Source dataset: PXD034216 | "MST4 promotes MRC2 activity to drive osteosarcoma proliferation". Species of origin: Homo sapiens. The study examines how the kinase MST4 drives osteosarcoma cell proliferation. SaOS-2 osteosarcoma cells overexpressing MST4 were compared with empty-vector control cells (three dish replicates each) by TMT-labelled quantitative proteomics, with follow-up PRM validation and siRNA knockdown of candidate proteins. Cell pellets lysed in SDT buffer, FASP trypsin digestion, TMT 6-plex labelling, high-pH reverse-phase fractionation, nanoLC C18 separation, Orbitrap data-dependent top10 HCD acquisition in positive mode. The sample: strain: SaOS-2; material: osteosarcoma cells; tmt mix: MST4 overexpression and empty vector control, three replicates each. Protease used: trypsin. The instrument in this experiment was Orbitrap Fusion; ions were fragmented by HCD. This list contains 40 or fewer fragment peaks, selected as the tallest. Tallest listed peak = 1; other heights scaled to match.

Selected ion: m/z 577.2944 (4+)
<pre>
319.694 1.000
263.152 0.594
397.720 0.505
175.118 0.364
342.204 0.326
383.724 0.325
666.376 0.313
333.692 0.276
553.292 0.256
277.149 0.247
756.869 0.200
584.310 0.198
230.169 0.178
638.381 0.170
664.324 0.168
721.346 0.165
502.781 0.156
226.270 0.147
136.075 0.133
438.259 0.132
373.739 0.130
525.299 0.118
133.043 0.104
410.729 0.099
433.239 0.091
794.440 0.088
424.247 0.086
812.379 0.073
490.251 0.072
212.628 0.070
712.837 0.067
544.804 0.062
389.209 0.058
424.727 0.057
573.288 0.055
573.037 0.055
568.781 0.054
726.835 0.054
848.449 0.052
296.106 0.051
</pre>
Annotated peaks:
- y1 +R, 175.118
- y4^2 +VK[+229.1629]D, 373.739
- y5^2 +E, 438.259
- y6^2 +E, 502.781
- y7^2 +Y, 584.310
- y8^2 +C[+57.0215], 664.324
- y9^2 +N, 721.346
- y10^2 +A, 756.869
- b1 +[+229.1629]-H[+57.0215], 424.247
- b1^2, 212.628
- b2 +E, 553.292
- b2^2, 277.149
- b3 +L, 666.376
- b3^2, 333.692
- b4 +Q, 794.440
- b4^2, 397.720
- b5^2 +A, 433.239
- y9-NH3^2, 712.837
- y11-NH3^2, 812.379
- b4-NH3^2, 389.209
- b5-NH3, 848.449
- b5-NH3^2, 424.727
- a2, 525.299
- a3, 638.381
- precursor-NH3^4, 573.037
- immonium C(cam), 133.043
- immonium Y, 136.075
- whole tag, 230.169
- precursor-NH3^4+i, 573.288
Rank 1: [+229.1629]-H[+57.0215]ELQANC[+57.0215]YEEVK[+229.1629]DR
Estimated confidence: 0.90
Other contenders: -
Molecular formula: C92[13C]8H158N26[15N]2O32S; Calculated monoisotopic mass: 2305.1527 Da; Precursor mass error: -1.8 ppm; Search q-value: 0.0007; Measured neutral mass: 2305.148 Da